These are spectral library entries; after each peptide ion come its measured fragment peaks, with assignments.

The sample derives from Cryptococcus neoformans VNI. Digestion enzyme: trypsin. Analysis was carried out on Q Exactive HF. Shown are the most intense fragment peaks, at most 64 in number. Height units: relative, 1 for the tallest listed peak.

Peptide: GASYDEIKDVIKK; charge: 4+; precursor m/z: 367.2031
	55.055 (Intensität 0.028)
	60.045 (Intensität 0.240) [immonium S]
	70.029 (Intensität 0.024)
	72.081 (Intensität 0.361) [immonium V]
	84.081 (Intensität 0.210) [immonium K-NH3]
	86.097 (Intensität 0.194) [immonium L/I]
	87.056 (Intensität 0.029)
	88.040 (Intensität 0.018) [immonium D]
	101.071 (Intensität 0.952) [a2]
	102.055 (Intensität 0.022) [immonium E]
	110.071 (Intensität 0.025)
	120.081 (Intensität 0.025)
	129.066 (Intensität 0.371) [b2]
	129.102 (Intensität 0.508) [y1-H2O]
	130.086 (Intensität 0.113) [y1-NH3]
	131.081 (Intensität 0.031) [int(AS-CO)]
	136.076 (Intensität 0.220) [immonium Y]
	147.113 (Intensität 0.241) [y1]
	159.076 (Intensität 0.032) [int(AS)]
	178.086 (Intensität 0.047)
	201.123 (Intensität 0.070)
	205.097 (Intensität 0.031)
	213.648 (Intensität 0.021)
	213.662 (Intensität 0.027)
	217.082 (Intensität 0.040) [int(DE-CO)]
	223.107 (Intensität 1.000) [int(SY-CO)]
	229.117 (Intensität 0.024)
	233.092 (Intensität 0.037) [int(SY-H2O)]
	237.134 (Intensität 0.026)
	242.186 (Intensität 0.039) [int(IK)]
	244.183 (Intensität 0.038) [y4++]
	245.076 (Intensität 0.105) [int(DE)]
	251.102 (Intensität 0.112) [int(SY)]
	257.196 (Intensität 0.027) [y2-H2O]
	275.207 (Intensität 0.095) [y2]
	279.097 (Intensität 0.039) [int(YD)]
	281.860 (Intensität 0.018) [y7+++]
	348.166 (Intensität 0.022)
	351.202 (Intensität 0.034)
	358.160 (Intensität 0.020) [int(DEI)]
	387.200 (Intensität 0.089)
	388.291 (Intensität 0.049) [y3]
	408.139 (Intensität 0.026) [int(YDE)]
	417.570 (Intensität 0.035) [y10+++]
	422.286 (Intensität 0.080) [y7++]
	436.733 (Intensität 0.042)
	446.581 (Intensität 0.032) [y11+++]
	449.908 (Intensität 0.019)
	456.281 (Intensität 0.032) [int(IKDV)]
	477.801 (Intensität 0.055) [y8-H2O++]
	486.807 (Intensität 0.033) [y8++]
	487.358 (Intensität 0.034) [y4]
	492.250 (Intensität 0.070)
	495.169 (Intensität 0.017) [int(SYDE)]
	501.255 (Intensität 0.053)
	523.250 (Intensität 0.052)
	535.316 (Intensität 0.047) [y9-H2O++]
	535.811 (Intensität 0.039) [y9-NH3++]
	544.320 (Intensität 0.433) [y9++]
	601.281 (Intensität 0.031)
	602.386 (Intensität 0.063) [y5]
	625.852 (Intensität 0.096) [y10++]
	636.333 (Intensität 0.040)
	730.480 (Intensität 0.036) [y6]
Reliability: 99%